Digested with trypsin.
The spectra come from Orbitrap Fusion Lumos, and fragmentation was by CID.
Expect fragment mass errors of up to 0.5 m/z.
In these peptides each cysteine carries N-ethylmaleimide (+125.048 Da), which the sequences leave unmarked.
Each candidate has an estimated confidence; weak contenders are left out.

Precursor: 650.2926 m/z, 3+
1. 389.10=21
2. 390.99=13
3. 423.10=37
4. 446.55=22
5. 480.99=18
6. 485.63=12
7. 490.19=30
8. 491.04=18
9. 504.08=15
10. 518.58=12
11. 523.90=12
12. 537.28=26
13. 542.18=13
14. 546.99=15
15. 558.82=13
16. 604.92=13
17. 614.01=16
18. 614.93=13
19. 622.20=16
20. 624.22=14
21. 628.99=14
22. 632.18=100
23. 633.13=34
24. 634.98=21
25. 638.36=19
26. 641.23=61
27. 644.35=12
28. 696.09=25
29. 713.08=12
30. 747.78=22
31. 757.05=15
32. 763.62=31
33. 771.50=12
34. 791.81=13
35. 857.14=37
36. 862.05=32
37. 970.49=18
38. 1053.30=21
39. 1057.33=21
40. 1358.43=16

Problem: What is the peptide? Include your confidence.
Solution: REHPAWDSLCFDYGK
Confidence in the match: 99%
Competing matches: none in contention

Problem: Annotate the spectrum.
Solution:
423.10  b3
857.14  y6
763.62  y12^2
490.19  b8^2
446.55  b7^2
1057.33  y8
389.10  b6^2
1358.43  y10
546.99  b9^2
791.81  b12^2
485.63  y7^2
644.35  prec-H2O^3

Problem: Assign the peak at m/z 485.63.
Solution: Peak m/z 485.63 -> y7^2: the last 7 residues (LCFDYGK), charge 2+.